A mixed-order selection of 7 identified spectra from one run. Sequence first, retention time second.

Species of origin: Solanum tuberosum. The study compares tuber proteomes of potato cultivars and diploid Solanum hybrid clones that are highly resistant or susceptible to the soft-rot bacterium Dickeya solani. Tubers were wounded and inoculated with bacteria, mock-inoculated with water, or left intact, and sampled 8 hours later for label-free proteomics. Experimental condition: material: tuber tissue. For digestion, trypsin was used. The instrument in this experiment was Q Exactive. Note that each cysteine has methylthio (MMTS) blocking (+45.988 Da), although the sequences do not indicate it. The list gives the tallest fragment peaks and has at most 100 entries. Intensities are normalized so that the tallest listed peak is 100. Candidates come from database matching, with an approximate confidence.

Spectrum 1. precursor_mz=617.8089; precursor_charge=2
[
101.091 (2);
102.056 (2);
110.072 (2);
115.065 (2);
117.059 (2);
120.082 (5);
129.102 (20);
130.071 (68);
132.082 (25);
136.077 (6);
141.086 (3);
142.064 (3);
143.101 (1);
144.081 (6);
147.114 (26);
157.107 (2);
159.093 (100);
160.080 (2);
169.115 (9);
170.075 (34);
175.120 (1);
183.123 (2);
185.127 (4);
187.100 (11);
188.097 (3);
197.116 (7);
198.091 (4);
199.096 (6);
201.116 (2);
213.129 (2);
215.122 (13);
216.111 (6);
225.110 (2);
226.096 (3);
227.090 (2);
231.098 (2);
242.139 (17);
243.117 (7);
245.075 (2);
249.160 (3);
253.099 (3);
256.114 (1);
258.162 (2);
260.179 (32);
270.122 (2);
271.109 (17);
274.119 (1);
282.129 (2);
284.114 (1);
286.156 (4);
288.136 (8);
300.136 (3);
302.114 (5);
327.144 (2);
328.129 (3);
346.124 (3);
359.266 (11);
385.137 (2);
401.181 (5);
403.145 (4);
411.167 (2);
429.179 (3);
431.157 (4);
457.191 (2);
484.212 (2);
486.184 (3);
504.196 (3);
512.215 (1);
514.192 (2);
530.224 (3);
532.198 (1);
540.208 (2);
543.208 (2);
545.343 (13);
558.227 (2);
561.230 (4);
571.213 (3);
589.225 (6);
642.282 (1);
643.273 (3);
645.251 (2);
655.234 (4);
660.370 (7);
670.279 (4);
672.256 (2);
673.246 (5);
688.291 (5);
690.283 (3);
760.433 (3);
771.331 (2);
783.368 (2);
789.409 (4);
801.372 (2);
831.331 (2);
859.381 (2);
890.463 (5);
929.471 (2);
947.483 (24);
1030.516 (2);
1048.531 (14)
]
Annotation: y(1) +K 147.11, y(3) +VL 359.27, y(4) +W 545.34, y(5) +D 660.37, y(6) +E 789.41, y(7) +T 890.46, y(8) +G 947.48, y(9) +T 1048.53, b(2) +WT 288.14, b(6) 690.28, y(1)-H2O 129.10, y(8)-H2O 929.47, y(9)-H2O 1030.52, b(2)-H2O 270.12, b(3)-H2O 327.14, b(6)-H2O 672.26, internal TED 346.12, internal DWV 401.18, internal GTED 403.15, internal EDW 431.16, internal EDWV 530.22, immonium E 102.06, immonium W 159.09
Matches:
1) WTGTEDWVLK, very strong
Elution time: 83.2 minutes

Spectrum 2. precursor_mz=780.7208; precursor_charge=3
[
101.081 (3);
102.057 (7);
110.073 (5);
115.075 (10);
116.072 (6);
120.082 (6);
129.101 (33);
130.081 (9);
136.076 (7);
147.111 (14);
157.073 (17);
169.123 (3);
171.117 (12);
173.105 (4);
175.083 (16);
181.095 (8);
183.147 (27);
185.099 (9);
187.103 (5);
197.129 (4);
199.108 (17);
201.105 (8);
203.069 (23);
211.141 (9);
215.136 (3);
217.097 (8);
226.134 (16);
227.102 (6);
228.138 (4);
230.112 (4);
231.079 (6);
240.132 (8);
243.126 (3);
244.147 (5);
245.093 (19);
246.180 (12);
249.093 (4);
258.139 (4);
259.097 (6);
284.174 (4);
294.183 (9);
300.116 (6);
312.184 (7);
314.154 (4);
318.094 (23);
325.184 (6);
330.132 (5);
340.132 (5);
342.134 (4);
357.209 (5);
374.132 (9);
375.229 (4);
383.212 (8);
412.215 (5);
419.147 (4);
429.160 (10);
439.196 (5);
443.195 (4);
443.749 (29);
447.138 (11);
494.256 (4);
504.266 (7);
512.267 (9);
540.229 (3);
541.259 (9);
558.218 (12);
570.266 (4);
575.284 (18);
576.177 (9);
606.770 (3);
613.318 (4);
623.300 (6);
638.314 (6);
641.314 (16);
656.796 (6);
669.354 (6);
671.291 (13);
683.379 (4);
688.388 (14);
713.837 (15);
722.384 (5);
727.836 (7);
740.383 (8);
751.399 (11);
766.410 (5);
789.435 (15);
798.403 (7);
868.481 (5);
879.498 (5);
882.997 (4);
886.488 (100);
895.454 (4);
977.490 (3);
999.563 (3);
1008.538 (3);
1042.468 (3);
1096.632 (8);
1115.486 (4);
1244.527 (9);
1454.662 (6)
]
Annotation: y(1) +K 147.11, y(2) +V 246.18, y(3) +E 375.23, y(4) +E 504.27, y(6) +IA 688.39, y(7) +T 789.44, y(8) +P 886.49, y(8) 2+ 443.75, y(9) +I 999.56, y(10) +P 1096.63, y(16) 2+ 883.00, b(2) +SD 203.07, b(3) +D 318.09, b(4) +E 447.14, b(5) +E 576.18, b(10) 1115.49, b(11) +E 1244.53, b(12) 2+ +P 671.29, b(13) +I 1454.66, b(13) 2+ 727.84, y(1)-H2O 129.10, y(3)-H2O 357.21, y(8)-H2O 868.48, internal AEE 330.13, internal PKADE 541.26, internal PKADEP 638.31, internal PTIAEE 641.31, immonium E 102.06
Matches:
1) SDDEEKPKADEPIPTIAEEVK, very strong
Elution time: 64.1 minutes

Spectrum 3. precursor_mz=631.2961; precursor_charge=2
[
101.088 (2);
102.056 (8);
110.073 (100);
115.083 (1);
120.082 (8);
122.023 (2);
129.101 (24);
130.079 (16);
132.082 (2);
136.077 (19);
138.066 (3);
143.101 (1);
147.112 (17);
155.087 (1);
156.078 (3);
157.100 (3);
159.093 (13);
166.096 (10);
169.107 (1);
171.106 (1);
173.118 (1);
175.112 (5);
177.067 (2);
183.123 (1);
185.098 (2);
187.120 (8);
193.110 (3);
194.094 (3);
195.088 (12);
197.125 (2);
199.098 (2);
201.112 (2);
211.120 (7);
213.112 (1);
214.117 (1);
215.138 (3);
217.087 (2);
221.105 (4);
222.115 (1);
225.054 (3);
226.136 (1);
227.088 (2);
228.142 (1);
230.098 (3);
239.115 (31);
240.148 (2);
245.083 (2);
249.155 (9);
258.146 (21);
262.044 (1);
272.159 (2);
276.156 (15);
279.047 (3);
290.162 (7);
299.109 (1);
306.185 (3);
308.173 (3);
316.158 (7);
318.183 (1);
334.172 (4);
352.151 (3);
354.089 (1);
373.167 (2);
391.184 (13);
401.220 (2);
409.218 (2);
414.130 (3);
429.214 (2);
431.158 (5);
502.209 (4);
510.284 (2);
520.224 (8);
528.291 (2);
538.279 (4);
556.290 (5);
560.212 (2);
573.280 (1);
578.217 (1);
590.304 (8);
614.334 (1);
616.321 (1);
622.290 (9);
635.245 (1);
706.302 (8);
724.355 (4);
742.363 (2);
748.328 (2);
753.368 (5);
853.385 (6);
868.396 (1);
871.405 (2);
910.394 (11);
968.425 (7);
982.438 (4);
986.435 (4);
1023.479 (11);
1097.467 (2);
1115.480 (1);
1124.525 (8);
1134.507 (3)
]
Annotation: y(1) +K 147.11, y(2) +E 276.16, y(3) +D 391.18, y(4) +E 520.22, y(5) +W 706.30, y(6) +F 853.39, y(7) +G 910.39, y(8) +I 1023.48, y(9) +T 1124.53, b(2) +HT 239.12, b(4) +IG 409.22, b(5) +F 556.29, b(6) +W 742.36, b(7) +E 871.41, b(8) +D 986.44, b(9) +E 1115.48, y(1)-H2O 129.10, y(2)-H2O 258.15, y(3)-H2O 373.17, y(4)-H2O 502.21, b(2)-H2O 221.11, b(5)-H2O 538.28, b(6)-H2O 724.36, b(8)-H2O 968.43, b(9)-H2O 1097.47, a(2) 211.12, a(5) 528.29, p-H2O 2+ 622.29, internal TI 215.14, internal TIG 272.16, internal IGF 318.18, internal WED 431.16, immonium E 102.06, immonium H 110.07, immonium F 120.08, immonium W 159.09
Matches:
1) HTIGFWEDEK, very strong
Elution time: 60.1 minutes

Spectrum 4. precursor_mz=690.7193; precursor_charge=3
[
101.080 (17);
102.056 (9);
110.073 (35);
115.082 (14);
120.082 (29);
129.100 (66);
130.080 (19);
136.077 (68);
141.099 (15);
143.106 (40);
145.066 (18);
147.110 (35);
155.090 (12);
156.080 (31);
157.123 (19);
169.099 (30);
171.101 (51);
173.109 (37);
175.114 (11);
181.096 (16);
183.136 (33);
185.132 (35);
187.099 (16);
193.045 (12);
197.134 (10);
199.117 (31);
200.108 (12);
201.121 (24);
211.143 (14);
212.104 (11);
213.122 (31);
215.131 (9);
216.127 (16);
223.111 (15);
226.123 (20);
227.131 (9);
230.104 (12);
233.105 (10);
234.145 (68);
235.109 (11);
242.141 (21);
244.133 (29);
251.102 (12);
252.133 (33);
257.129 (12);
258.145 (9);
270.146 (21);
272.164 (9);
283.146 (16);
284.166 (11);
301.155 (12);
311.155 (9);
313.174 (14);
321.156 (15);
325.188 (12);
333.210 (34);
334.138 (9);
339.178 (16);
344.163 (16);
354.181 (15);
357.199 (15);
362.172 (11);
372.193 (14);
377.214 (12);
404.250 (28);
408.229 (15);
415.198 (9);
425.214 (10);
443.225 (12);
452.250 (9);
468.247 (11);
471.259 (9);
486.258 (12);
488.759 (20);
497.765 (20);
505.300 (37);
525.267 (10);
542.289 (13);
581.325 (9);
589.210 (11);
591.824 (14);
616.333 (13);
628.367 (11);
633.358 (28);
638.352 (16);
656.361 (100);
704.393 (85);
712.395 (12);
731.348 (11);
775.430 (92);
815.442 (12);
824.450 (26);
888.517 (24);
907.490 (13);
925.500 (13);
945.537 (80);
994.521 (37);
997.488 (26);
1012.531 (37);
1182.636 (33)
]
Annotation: y(1) +K 147.11, y(2) +S 234.15, y(3) +V 333.21, y(4) +A 404.25, y(5) +T 505.30, y(6) +Q 633.36, y(7) +A 704.39, y(8) +A 775.43, y(9) +L 888.52, y(10) +G 945.54, b(2) +KD 244.13, b(4) +IE 486.26, b(6) +GL 656.36, b(7) 2+ +P 377.21, b(8) +A 824.45, b(9) +T 925.50, b(10) +S 1012.53, b(12) +LG 1182.64, b(12) 2+ 591.82, y(6)-NH3 616.33, b(4)-H2O 468.25, b(5)-H2O 525.27, b(6)-H2O 638.35, b(9)-H2O 907.49, b(10)-H2O 994.52, b(10)-H2O 2+ 497.77, a(6) 628.37, internal LP 211.14, internal PAT-H2O 252.13, internal SLG 258.15, internal PAT 270.15, immonium E 102.06
Matches:
1) KDIEGLPATSLGLAAQTAVSK, very strong
Elution time: 84.2 minutes

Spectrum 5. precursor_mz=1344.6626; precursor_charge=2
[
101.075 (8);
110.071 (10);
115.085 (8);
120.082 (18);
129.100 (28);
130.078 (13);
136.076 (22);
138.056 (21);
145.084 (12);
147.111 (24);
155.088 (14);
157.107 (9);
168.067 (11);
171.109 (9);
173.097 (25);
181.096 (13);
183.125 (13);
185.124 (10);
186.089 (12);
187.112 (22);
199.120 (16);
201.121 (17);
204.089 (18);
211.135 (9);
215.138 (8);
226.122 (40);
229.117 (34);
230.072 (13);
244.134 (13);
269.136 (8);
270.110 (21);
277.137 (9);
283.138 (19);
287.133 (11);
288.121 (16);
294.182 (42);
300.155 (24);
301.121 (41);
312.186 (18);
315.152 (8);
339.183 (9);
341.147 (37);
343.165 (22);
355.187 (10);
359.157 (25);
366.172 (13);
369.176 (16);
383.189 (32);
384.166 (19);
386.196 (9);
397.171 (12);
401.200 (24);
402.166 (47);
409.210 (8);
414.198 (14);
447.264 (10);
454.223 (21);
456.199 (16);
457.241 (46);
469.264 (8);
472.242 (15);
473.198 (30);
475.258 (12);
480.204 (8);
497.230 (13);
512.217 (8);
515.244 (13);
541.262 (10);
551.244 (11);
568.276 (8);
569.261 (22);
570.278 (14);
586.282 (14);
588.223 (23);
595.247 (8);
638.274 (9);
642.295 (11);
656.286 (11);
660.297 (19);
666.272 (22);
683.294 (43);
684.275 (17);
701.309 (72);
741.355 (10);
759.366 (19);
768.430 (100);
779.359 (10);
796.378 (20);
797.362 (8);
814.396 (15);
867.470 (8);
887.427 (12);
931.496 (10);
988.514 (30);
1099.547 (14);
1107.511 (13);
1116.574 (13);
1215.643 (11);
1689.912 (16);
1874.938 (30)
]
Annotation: y(1) +K 147.11, y(2) +F 294.18, y(3) +Y 457.24, y(6) +PTL 768.43, y(7) +Y 931.50, y(8) +G 988.51, y(9) +Q 1116.57, y(10) +V 1215.64, y(16) 1874.94, b(2) +ID 229.12, b(3) +A 300.16, b(4) +T 401.20, b(5) +A 472.24, b(6) +N 586.28, b(7) +D 701.31, b(8) +I 814.40, y(9)-NH3 1099.55, b(4)-H2O 383.19, b(5)-H2O 454.22, b(6)-H2O 568.28, b(6)-NH3 569.26, b(7)-H2O 683.29, b(7)-NH3 684.28, b(8)-H2O 796.38, b(8)-NH3 797.36, a(2) 201.12, internal AN 186.09, internal TL 215.14, internal DAT-H2O 270.11, internal PQG 283.14, internal TAN 287.13, internal DAT 288.12, internal DATA 359.16, internal ANDI 414.20, internal YPTL 475.26, internal PQGTFE 660.30, immonium F 120.08, immonium Y 136.08
Matches:
1) IDATANDIPQGTFEVQGYPTLYFK, very strong
Elution time: 111.9 minutes

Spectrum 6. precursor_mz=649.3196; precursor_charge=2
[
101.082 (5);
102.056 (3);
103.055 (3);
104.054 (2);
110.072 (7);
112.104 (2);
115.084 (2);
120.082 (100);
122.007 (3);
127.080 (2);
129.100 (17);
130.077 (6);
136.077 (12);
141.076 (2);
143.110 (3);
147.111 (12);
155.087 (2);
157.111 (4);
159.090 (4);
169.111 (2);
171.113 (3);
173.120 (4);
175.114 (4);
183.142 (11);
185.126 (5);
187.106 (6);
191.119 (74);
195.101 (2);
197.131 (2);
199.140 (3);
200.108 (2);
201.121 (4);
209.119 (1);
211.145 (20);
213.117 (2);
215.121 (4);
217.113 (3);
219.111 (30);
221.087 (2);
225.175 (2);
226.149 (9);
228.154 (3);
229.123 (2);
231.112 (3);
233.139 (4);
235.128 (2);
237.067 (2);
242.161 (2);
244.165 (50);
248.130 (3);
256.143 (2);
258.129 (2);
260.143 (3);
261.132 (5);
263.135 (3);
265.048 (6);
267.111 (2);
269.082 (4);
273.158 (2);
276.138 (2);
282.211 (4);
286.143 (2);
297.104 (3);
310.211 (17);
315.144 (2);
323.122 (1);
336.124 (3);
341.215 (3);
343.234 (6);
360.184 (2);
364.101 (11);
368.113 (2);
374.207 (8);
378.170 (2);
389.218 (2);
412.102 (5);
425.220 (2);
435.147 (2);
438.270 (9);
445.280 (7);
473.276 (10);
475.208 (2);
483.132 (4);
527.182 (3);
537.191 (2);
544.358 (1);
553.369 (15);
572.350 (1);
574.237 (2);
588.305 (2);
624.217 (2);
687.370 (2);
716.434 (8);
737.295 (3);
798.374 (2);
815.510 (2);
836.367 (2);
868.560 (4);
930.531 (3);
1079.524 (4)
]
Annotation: y(1) +K 147.11, y(2) +P 244.17, y(3) +V 343.23, y(5) +PL 553.37, y(6) +Y 716.43, y(7) +V 815.51, y(8) +D 930.53, y(9) +C 1079.52, b(2) +AF 219.11, b(3) +C 368.11, b(4) +D 483.13, y(1)-H2O 129.10, a(2) 191.12, internal PL 211.15, internal PLV 310.21, internal CDV 364.10, internal YPL 374.21, internal FCD 412.10, internal VYPL 473.28, immonium F 120.08, immonium Y 136.08
Matches:
1) AFCDVYPLVPK, very strong
Elution time: 108.7 minutes

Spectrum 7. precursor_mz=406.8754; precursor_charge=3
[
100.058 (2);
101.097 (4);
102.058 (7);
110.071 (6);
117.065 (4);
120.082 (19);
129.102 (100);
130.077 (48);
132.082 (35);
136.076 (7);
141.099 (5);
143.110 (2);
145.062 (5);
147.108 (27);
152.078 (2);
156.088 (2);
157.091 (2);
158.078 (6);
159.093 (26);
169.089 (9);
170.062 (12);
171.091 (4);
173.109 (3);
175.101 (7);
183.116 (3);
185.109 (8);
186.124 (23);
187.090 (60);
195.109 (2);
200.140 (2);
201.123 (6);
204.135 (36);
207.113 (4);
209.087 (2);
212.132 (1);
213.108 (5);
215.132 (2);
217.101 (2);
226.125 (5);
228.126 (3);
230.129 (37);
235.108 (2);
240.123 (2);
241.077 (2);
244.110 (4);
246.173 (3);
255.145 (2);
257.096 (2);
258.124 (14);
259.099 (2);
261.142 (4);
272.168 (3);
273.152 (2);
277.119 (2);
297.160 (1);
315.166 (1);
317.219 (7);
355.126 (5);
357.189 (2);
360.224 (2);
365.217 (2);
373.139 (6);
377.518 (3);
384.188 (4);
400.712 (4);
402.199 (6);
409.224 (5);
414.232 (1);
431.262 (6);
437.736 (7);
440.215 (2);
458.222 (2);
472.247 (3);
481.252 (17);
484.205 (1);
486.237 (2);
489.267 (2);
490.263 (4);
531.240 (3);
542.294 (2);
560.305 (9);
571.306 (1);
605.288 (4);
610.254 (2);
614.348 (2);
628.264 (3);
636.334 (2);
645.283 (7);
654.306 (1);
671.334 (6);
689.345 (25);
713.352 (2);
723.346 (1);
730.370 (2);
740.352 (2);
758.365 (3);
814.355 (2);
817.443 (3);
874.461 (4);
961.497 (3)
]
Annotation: y(2) +GK 204.14, y(3) +I 317.22, y(4) +N 431.26, y(5) +E 560.31, y(6) +E 689.35, y(7) +K 817.44, y(7) 2+ 409.22, y(8) +G 874.46, y(8) 2+ 437.74, y(9) +S 961.50, y(9) 2+ 481.25, b(2) +AW 258.12, y(1)-H2O 129.10, y(2)-H2O 186.12, y(4)-NH3 414.23, y(5)-H2O 542.29, y(6)-H2O 671.33, y(7)-NH3 2+ 400.71, y(9)-H2O 2+ 472.25, a(2) 230.13, internal GKE 315.17, internal EEN-H2O 355.13, internal EEN 373.14, internal SGKE 402.20, immonium W 159.09
Matches:
1) AWSGKEENIGK, very strong
Elution time: 26.4 minutes